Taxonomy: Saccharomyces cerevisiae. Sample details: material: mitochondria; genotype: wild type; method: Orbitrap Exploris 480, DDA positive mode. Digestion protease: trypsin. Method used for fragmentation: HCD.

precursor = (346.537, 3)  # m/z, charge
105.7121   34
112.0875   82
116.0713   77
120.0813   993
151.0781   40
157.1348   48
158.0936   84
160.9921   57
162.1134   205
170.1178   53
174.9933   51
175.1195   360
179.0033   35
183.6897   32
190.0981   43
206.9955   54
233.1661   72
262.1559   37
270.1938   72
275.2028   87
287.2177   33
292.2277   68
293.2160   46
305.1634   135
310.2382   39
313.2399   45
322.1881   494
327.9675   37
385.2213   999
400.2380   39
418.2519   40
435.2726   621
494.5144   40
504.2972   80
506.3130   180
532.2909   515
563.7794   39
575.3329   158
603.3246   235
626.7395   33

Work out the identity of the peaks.
175.1195 y1 +R, 322.1881 y2 +F, 435.2726 y3 +L, 506.3130 y4 +A, 270.1938 b2 +RL, 385.2213 b3 +D, 532.2909 b4 +F, 603.3246 b5 +A, 158.0936 y1-NH3, 305.1634 y2-NH3, 504.2972 a4, 575.3329 a5, 112.0875 imm. R-NH3, 120.0813 imm. F

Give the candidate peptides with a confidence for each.
RLDFALFR - 0.99

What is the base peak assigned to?
The signal at m/z 385.2213 is annotated b3: the first 3 residues (RLD), charge 1+.

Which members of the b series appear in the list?
b2, b3, b4 and b5.

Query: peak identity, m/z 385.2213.
The annotation at m/z 385.2213 is b3, which stands for the first 3 residues (RLD), charge 1+.